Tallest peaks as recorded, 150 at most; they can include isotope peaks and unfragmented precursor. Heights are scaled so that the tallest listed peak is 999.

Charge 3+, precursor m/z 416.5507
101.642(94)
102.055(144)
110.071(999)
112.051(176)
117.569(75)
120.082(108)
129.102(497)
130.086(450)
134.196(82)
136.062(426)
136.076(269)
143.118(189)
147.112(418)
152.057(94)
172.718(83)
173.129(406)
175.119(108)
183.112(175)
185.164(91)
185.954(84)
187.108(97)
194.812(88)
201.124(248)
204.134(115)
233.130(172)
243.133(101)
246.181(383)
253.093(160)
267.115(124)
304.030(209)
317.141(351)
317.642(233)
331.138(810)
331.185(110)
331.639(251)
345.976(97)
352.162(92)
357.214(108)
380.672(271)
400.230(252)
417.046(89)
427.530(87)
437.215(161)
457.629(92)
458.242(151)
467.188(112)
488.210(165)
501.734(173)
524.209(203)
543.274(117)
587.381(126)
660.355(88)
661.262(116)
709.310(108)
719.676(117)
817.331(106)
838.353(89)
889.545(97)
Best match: HDVDGHVIEVK 99%
Molecular formula: C54H86N16O18
Error: -0.3 ppm
Cleavages seen: 9 of 10
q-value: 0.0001
Fragment ions: immonium E 102.06; immonium H 110.07; y1-H2O 129.10; y1-NH3 130.09; y1 147.11; internal IE 243.13; y2 246.18; b2 253.09; b6^2+ 331.14; b6^2+ M+1 331.64; b3 352.16; y3-H2O 357.21; b7^2+ 380.67; b8^2+ 437.22; b4 467.19; b9^2+ 501.73; b5 524.21; y5 587.38; b6 661.26

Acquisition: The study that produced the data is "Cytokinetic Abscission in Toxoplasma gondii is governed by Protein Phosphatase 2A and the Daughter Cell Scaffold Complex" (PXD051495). The material is from Toxoplasma gondii. Enzymatic digestion was performed using trypsin. Measurements were performed with Q Exactive HF as the instrument.